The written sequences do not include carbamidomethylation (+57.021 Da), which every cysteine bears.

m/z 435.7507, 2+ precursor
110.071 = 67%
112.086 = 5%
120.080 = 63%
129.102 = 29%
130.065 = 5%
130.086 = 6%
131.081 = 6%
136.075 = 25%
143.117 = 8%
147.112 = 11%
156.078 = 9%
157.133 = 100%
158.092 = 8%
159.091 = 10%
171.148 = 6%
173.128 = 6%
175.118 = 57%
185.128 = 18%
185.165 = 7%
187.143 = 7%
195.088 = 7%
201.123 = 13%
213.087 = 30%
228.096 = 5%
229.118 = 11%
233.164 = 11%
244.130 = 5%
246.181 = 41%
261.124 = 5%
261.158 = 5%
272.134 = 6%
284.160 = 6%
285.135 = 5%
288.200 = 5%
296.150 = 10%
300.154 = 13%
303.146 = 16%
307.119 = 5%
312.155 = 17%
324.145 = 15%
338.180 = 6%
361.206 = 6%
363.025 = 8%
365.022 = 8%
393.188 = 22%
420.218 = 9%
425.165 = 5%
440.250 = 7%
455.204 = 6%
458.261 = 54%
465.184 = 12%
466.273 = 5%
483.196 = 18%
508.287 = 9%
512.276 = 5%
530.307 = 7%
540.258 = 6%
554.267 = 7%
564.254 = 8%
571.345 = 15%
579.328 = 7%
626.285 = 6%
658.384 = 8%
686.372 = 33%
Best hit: AIDLPDVK
Chance of being right: 99%
Modified residues: none
Calculated monoisotopic mass: 869.4858 Da
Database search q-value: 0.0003
Precursor neutral mass: 869.487 Da
Stretches of unproven order: A1-I2
Annotated peaks:
y1 147.112
y2 246.181
y3 361.206
y4 458.261
y5 571.345
y6 686.372
b2 185.128
b3 300.154
y1-H2O 129.102
y1-NH3 130.086
y4-H2O 440.250
a2 157.133
internal PDV 312.155

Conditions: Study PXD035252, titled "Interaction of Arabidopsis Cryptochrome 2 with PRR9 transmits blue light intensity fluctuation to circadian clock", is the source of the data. Organism(s): Arabidopsis thaliana. Conditions of this sample: genotype: PRR9:PRR9-GFP transgenic; material: seedlings; treatment: blue light 40 µmol m-2 s-1; time: 5 h blue light from ZT0 (ZT5); medium: MS medium with 3% sucrose; extract: GFP-Trap immunoprecipitation of PRR9-GFP, on-bead trypsin digest. Enzyme: trypsin. The peptide ions were fragmented by HCD; the mass spectrometer was Orbitrap Fusion Lumos.